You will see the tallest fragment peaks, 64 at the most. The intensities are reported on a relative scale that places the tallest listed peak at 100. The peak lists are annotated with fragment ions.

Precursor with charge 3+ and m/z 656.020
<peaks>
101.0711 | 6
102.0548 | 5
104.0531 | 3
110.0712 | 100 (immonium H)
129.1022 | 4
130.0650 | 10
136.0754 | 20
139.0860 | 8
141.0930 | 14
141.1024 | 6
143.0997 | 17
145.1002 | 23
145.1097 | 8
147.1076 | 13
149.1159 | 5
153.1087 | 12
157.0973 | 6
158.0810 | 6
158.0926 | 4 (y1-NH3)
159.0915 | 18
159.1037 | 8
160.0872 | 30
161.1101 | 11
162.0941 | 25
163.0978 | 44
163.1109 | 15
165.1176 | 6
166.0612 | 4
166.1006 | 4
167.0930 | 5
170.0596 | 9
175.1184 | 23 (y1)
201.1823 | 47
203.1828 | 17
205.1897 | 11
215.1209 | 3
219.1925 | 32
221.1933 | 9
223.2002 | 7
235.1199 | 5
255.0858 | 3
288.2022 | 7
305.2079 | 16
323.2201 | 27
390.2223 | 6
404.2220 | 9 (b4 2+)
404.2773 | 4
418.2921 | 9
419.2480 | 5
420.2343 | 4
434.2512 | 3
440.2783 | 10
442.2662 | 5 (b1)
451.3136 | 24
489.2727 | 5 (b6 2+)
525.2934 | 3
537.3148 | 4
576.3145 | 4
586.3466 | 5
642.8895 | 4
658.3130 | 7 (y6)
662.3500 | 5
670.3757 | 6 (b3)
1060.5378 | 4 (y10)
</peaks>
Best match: [iTRAQ8plex]-HLDHVAALFPGDVDR (leaning, 65%) or something else (doubtful, 35%)
Precursor neutral mass: 1965.038 Da

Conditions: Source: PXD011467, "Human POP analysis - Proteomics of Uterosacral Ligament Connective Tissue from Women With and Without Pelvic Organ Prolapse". The sample was sourced from Homo sapiens. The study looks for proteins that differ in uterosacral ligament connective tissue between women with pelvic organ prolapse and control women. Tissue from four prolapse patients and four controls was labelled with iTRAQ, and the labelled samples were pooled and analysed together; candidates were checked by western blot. Digestion enzyme: trypsin. Instrument of acquisition: Q Exactive.